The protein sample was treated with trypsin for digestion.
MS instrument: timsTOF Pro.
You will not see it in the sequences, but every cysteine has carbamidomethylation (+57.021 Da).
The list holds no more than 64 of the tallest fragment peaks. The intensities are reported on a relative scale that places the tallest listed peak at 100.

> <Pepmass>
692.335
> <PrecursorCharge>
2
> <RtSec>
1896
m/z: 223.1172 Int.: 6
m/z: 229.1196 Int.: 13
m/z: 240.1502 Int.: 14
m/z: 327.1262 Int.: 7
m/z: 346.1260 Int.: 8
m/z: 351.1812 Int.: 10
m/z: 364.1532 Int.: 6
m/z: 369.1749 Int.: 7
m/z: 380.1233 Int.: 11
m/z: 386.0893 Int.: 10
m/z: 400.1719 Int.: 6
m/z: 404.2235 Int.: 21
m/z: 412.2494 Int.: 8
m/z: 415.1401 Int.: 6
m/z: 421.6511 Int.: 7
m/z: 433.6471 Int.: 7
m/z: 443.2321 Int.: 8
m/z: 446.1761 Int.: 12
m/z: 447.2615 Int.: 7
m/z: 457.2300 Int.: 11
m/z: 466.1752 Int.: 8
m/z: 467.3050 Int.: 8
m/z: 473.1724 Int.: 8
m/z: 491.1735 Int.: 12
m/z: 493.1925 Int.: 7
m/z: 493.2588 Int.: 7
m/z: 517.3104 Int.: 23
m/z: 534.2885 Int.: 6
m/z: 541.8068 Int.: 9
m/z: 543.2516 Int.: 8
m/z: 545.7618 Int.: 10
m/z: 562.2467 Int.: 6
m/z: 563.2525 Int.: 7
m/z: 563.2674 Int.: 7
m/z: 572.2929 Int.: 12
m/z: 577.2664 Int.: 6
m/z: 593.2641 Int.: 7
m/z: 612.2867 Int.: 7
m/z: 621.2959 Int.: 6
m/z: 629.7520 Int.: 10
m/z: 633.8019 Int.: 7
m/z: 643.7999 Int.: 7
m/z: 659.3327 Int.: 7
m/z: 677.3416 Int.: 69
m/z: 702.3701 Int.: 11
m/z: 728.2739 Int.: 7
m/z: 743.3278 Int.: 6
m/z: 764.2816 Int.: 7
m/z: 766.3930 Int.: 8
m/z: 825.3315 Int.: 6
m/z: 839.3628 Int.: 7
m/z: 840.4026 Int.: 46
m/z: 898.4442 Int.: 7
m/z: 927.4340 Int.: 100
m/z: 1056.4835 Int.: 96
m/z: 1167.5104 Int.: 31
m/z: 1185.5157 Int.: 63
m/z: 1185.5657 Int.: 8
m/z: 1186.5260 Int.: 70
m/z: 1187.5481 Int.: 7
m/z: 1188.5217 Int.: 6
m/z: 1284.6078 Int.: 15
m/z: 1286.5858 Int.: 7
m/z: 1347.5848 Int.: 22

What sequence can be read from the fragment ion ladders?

Precursor m/z 692.335 at 2+ works out to 1382.655 Da neutral mass.

The y series is read from the C-terminus and starts from water plus a proton (19.018):
y 404.2235: +385.2057 = an unread stretch
y 517.3104: +113.0869 = L/I
y 677.3416: +160.0312 = C(+57.02)
y 840.4026: +163.0610 = Y
y 927.4340: +87.0314 = S
y 1056.4835: +129.0495 = E
y 1185.5157: +129.0322 = E
How far from the last y ion to MH+? 198.15 = a mass that would fit V + V

That gives [198.15]EESYCL[385.2057]; these steps do not settle the rest. Mass does not tell L from I, so L stands for either.

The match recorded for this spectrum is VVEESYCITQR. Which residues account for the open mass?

198.15 Da is VV, whose residues add up to 198.137.
385.2057 Da is TQR, whose residues add up to 385.207.
Whole peptide: calculated 1382.650 Da, measured 1382.655.

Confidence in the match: 0.99
Explained peaks: internal VE at 229.12; internal EES at 346.13; y3 at 404.22; b4 at 457.23; y4 at 517.31; y9++ at 593.26; y10-H2O++ at 633.80; y5-H2O at 659.33; y5 at 677.34; y6 at 840.40; y7 at 927.43; y8 at 1056.48; y9-H2O at 1167.51; y9 at 1185.52; y9 isotope at 1186.53